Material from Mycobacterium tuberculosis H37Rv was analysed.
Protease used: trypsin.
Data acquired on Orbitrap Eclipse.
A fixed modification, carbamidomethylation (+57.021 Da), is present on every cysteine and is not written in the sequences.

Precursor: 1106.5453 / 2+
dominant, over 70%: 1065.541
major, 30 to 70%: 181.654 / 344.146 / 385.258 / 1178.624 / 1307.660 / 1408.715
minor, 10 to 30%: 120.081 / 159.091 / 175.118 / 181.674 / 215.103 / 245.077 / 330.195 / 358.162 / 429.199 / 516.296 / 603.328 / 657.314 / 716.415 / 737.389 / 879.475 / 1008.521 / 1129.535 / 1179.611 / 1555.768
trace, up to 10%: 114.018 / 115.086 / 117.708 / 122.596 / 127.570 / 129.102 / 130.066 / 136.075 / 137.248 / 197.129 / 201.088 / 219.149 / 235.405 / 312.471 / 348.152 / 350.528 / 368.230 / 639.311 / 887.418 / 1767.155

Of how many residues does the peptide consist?
Length: 19 residues.

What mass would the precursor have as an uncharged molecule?
2211.076 Da; that is (m/z − 1.00728) times 2.

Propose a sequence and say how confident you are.
VDEIAEFTELGEYLSMPLR, 99%

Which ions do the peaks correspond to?
y1 +R	175.12
y3 +PL	385.26
y4 +M	516.30
y5 +S	603.33
y6 +L	716.42
y7 +Y	879.48
y8 +E	1008.52
y9 +G	1065.54
y10 +L	1178.62
y11 +E	1307.66
y12 +T	1408.72
y13 +F	1555.77
b2 +VD	215.10
b3 +E	344.15
b6 +IAE	657.31
y3-NH3	368.23
b8-H2O	887.42
b10-H2O	1129.54
int. AE	201.09
int. DE	245.08
int. DEI	358.16
int. DEIA	429.20
imm. F	120.08
imm. Y	136.08